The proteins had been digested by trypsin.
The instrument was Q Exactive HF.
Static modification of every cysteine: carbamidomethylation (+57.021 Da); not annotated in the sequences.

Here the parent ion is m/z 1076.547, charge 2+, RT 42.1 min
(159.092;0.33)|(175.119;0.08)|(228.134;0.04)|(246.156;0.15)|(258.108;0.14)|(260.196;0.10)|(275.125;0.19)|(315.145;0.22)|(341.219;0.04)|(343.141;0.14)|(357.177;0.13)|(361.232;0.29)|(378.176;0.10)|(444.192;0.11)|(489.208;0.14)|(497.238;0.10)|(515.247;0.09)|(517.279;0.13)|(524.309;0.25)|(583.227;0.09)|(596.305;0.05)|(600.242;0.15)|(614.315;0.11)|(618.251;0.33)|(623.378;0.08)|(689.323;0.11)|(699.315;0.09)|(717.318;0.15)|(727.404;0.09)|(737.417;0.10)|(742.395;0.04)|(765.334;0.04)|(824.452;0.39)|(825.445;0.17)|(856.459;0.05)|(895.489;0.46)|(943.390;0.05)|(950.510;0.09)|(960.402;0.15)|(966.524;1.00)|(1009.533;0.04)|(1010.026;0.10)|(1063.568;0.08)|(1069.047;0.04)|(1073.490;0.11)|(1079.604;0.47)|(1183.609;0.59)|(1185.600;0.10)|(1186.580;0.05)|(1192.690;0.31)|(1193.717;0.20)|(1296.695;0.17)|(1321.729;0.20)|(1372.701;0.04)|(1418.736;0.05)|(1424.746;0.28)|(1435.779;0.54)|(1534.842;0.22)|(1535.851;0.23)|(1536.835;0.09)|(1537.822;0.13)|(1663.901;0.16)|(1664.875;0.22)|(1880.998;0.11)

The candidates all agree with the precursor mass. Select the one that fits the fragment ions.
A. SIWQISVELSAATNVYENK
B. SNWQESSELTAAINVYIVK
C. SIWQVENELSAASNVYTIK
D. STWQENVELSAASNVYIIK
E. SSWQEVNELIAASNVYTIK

(E)
In terms of matched b and y ions, the counts are 0 for A, 0 for B, 8 for C, 2 for D and 19 for E.

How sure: 99%
Matched peaks:
ion	m/z
immonium W	159.092
internal QE	258.108
y2	260.196
internal WQ	315.145
b3-18	343.141
internal QEV	357.177
b4	489.208
y4	524.309
b5-18	600.242
b5	618.251
y5	623.378
a6	689.323
b6-18	699.315
b6	717.318
y6	737.417
y7	824.452
y8	895.489
b8	960.402
y9	966.524
b9	1073.490
y10	1079.604
b10	1186.580
y11	1192.690
y12	1321.729
y13-17	1418.736
y13	1435.779
y14	1534.842
y14+i	1535.851
y15	1663.901